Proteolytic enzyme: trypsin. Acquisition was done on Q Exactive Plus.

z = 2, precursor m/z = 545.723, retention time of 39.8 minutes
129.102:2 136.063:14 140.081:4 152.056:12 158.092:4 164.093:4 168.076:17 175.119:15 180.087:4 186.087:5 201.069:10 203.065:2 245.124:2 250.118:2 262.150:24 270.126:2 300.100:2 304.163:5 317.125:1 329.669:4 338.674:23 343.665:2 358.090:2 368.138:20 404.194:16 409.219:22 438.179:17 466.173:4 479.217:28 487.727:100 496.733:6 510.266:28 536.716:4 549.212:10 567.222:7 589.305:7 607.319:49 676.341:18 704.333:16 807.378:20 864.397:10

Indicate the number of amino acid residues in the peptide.
9 residues in total.

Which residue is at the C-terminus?
Arginine, symbol R.

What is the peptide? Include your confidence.
QGMS[+79.9663]PTFSR, probability 99%

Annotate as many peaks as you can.
158.092: a2
168.076: b2-H2O
175.119: y1
186.087: b2
245.124: y2-NH3
262.150: y2
300.100: b3-NH3
304.163: y5++
317.125: b3
338.674: y6-H3PO4++
404.194: y7-H3PO4++
409.219: y3
496.733: prec-H3PO4++
510.266: y4
536.716: prec-H2O++
589.305: y5-H2O
607.319: y5
676.341: y6-H3PO4
807.378: y7-H3PO4
864.397: y8-H3PO4